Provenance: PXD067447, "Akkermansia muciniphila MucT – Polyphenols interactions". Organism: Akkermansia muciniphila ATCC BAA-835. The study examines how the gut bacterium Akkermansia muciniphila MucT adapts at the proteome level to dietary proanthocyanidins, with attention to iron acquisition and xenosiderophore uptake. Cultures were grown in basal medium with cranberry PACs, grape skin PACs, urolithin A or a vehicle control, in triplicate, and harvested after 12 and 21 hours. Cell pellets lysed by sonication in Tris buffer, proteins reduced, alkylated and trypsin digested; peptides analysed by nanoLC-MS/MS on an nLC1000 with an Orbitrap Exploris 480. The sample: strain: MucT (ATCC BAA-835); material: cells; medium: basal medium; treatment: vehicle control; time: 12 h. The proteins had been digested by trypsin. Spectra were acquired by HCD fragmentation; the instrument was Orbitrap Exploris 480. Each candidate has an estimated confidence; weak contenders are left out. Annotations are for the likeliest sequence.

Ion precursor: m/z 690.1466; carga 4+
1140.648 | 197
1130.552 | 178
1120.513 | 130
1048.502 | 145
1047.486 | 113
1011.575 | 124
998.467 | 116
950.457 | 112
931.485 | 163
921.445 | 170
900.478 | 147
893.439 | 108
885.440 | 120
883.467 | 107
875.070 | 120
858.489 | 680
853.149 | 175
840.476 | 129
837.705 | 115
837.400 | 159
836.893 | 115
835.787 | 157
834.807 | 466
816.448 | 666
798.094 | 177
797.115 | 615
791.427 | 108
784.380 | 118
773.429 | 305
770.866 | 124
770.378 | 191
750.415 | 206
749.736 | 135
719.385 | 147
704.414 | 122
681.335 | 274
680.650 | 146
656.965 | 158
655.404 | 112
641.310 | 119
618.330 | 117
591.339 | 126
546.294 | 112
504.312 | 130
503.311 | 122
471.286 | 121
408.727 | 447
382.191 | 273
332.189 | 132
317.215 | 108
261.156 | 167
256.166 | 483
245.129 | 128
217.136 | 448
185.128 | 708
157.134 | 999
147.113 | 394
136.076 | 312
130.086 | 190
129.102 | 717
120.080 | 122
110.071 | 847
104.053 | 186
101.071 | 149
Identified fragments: Imm-H at 110.071, Imm-F at 120.080, y1-H2O at 129.102, y1-NH3 at 130.086, y1 at 147.113, a2 at 157.134, b2 at 185.128, int PF at 245.129, b3 at 256.166, y4 at 504.312, y5 at 591.339, y21+++ at 773.429, y22+++ at 797.115, y23+++ at 834.807, y24+++ at 858.489, y10 at 1140.648
Sequences that fit:
1. ALALAAGRPFVSVNHLEGHLLSPFLK - fairly high
Modifications: none; Molecular formula: C129H205N35O32; Calculated monoisotopic mass: 2756.5490 Da; Precursor mass error: +3.0 ppm; Backbone bonds with an ion: 8 of 25; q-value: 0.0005; Source protein: tRNA N6-adenosine threonylcarbamoyltransferase (tsaD, B2UQZ0); Protein's organism: Akkermansia muciniphila; Observed mass: 2756.557 Da